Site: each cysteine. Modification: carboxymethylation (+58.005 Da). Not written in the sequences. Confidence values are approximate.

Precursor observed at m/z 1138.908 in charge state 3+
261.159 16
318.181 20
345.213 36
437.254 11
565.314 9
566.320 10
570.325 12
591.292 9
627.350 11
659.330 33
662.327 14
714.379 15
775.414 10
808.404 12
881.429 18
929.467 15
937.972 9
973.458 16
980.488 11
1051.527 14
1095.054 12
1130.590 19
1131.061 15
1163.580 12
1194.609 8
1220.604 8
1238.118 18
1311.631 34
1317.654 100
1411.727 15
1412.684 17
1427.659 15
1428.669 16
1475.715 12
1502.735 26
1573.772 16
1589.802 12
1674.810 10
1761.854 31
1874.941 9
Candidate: LFGFGASIFSQASNLISTAGQPGPHSQSGPGAPTK (prob. 99%)
Molecular formula: C152H232N42O48
Monoisotopic mass: 3413.7004 Da
Share of listed intensity explained: 67%
Cleavages seen: 19 of 34
Protein's organism: Callithrix jacchus
Order not fixed by the main ion series: L1-F2, F4-F9, Q11-A12, N14-L15, G20-Q21, P24-H25, S26-Q27, P30-A32, P33-K35
Annotation: 261.159 = b2; 318.181 = b3; 345.213 = y3; 570.325 = y6; 627.350 = y7; 659.330 = y14²⁺; 662.327 = b7-H2O; 714.379 = y8; 775.414 = b8-H2O; 881.429 = y19²⁺; 929.467 = y10; 937.972 = y20²⁺; 1051.527 = y22²⁺; 1095.054 = y23²⁺; 1163.580 = y12; 1194.609 = y25²⁺; 1220.604 = y13; 1238.118 = y26²⁺; 1317.654 = y14; 1502.735 = y16; 1573.772 = y17; 1674.810 = y18; 1761.854 = y19; 1874.941 = y20

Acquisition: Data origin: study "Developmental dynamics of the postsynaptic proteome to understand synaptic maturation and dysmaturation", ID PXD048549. The study covers Callithrix jacchus and Mus musculus. Recorded for this sample: health: normal; time: adult; extract: postsynaptic density fraction. Peptides were produced with trypsin as the protease. For these measurements the instrument was Q Exactive HF-X and fragmentation was done by HCD.